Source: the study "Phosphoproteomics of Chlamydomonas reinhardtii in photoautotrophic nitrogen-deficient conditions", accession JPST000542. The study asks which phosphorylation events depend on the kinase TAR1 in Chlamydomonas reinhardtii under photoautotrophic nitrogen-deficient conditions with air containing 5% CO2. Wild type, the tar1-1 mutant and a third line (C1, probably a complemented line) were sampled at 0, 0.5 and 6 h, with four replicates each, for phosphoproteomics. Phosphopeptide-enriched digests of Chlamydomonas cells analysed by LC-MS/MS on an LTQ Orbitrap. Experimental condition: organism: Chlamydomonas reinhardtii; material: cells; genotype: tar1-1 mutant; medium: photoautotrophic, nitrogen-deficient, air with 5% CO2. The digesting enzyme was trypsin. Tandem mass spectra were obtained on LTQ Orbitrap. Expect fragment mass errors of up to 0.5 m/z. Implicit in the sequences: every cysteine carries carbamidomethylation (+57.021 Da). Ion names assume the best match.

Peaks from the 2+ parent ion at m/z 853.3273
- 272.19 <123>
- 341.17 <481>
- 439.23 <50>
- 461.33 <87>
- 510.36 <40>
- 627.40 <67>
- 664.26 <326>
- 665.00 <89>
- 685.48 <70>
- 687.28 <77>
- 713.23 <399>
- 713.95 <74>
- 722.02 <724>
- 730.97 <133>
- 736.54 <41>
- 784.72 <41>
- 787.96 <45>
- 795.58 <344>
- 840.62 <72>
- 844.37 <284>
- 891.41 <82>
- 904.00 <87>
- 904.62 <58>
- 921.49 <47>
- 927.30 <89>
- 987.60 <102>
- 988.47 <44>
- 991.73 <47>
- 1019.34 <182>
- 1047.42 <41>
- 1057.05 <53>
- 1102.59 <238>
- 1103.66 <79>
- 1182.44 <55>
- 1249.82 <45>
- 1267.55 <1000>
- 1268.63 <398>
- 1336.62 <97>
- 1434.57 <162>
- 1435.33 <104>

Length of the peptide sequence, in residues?
Peptide length = 14 residues.

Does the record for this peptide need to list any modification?
Yes, phosphorylation on S3.

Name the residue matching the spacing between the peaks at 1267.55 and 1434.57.
The gap comes to 167.02. The residue that fits is serine (S) with phosphorylation, residue mass 167.00.

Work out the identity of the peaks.
- y6, 687.28
- y11, 1267.55
- y12 +S[+79.9663], 1434.57
- b2 +RD, 272.19
- b3 +S[+79.9663], 439.23
- b8, 1019.34
- b8(2+), 510.36
- b9 +Y, 1182.44
- b10(2+) +A, 627.40
- b12(2+) +GD, 713.23
- y12-98, 1336.62
- b3-98, 341.17
- b8-98, 921.49
- b8-98(2+), 461.33
- b12-98(2+), 664.26
- b13-98(2+), 722.02
- parent-18(2+), 844.37
- y11 13C, 1268.63

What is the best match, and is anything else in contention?
RDS[+79.9663]PPRDDYAGDDF [99%]

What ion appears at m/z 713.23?
m/z 713.23 is labelled b12(2+), which refers to the first 12 residues (RDSPPRDDYAGD), charge 2+.

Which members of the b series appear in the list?
b2, b3, b8, b9, b10 and b12.

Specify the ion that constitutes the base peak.
m/z 1267.55 is labelled y11, which refers to the last 11 residues (PPRDDYAGDDF), charge 1+.

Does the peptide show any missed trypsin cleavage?
2 (after R1 and R6).